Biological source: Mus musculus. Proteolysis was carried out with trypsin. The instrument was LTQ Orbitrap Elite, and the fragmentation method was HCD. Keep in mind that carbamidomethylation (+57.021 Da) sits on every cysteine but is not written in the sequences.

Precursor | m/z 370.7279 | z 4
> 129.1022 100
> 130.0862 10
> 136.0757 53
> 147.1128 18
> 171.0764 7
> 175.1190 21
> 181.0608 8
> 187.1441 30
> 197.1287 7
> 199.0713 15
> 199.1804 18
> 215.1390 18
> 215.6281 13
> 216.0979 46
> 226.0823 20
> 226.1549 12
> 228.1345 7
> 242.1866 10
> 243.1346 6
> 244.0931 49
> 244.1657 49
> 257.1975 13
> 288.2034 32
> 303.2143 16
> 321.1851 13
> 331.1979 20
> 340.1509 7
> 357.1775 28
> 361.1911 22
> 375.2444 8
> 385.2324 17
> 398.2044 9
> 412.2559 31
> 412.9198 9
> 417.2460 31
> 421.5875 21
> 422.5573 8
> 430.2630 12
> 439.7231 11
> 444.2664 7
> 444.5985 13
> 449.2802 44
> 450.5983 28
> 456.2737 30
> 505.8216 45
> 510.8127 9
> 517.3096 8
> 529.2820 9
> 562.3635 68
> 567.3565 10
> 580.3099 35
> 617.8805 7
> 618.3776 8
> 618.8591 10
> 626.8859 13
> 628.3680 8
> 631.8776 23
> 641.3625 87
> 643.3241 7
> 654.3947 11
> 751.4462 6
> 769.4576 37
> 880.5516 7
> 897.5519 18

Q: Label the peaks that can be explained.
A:
mz,ion
147.1128,y1
244.1657,y2
331.1979,y3
430.2630,y4
641.3625,y6
321.1851,y6++
769.4576,y7
385.2324,y7++
897.5519,y8
449.2802,y8++
505.8216,y9++
562.3635,y10++
375.2444,y10+++
626.8859,y11++
456.2737,y12+++
228.1345,b2
357.1775,b3
412.9198,b11+++
129.1022,y1-H2O
130.0862,y1-NH3
226.1549,y2-H2O
412.2559,y4-H2O
751.4462,y7-H2O
617.8805,y11-H2O++
618.3776,y11-NH3++
340.1509,b3-NH3
517.3096,b9-NH3++
215.1390,internal-EL-CO
216.0979,internal-NE-CO
226.0823,internal-NE-H2O
242.1866,internal-IK
243.1346,internal-EL
244.0931,internal-NE
257.1975,internal-KK
398.2044,internal-PNVS

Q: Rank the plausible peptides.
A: INELIKKPNVSPK (0.99)

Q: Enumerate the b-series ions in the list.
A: b2, b3 and b11.